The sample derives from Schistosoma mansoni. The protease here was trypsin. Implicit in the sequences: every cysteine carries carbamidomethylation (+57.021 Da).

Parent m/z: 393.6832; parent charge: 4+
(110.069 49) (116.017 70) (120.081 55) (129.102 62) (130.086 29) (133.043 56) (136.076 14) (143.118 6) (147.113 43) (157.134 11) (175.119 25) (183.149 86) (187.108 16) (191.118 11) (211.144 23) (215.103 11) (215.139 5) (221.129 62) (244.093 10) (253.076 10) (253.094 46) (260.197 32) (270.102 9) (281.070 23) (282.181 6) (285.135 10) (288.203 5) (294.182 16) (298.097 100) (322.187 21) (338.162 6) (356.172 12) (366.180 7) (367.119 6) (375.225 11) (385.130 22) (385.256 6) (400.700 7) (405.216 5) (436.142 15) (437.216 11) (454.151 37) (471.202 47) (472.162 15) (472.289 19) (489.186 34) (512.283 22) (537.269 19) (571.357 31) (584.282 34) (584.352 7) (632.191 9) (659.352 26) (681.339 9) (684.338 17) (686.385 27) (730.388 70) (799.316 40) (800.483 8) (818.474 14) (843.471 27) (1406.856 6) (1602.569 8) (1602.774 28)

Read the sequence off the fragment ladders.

Precursor neutral mass is 1570.704 Da (m/z 393.6832, charge state 4+).

We read the y series from the C-terminus, starting from water plus a proton (19.018):
y1 147.113: +128.095 = K
y2 260.197: +113.084 = L/I
y3 375.225: +115.028 = D
y4 512.283: +137.058 = H
y5 659.352: +147.069 = F
y6 730.388: +71.036 = A
y7 843.471: +113.083 = L/I
From the last y ion to the intact peptide (MH+): 728.24 = an unassigned stretch

b series, read from the N-terminus, beginning at a proton (1.007):
b2 298.097: +297.090 = a gap (could be C(+57.02) + H, in either order)
b3 385.130: +87.033 = S
b4 472.162: +87.032 = S
b5 632.191: +160.029 = C(+57.02)

Between the cleavages of b 632.191 and y 843.471, by the precursor mass: 97.06 = P

The steps fix [gap 297.090]SSCPLAFHDLK, where a mass stands for residues that they leave open. L = Leu or Ile.

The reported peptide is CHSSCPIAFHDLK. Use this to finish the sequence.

- C[+57.0215]H: calculated 297.090, observed 297.090
Calculated mass 1570.702 Da; observed 1570.704 Da.

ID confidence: firm
Peak annotations:
120.08	imm F
129.10	y1-H2O
130.09	y1-NH3
133.04	a1
147.11	y1
260.20	y2
270.10	a2
282.18	int(PIA)
298.10	b2
356.17	int(AFH)
366.18	int(HDL)
367.12	b3-H2O
375.23	y3
385.13	b3
454.15	b4-H2O
471.20	int(AFHD)
472.16	b4
512.28	y4
632.19	b5
659.35	y5
681.34	int(PIAFHD)
730.39	y6
843.47	y7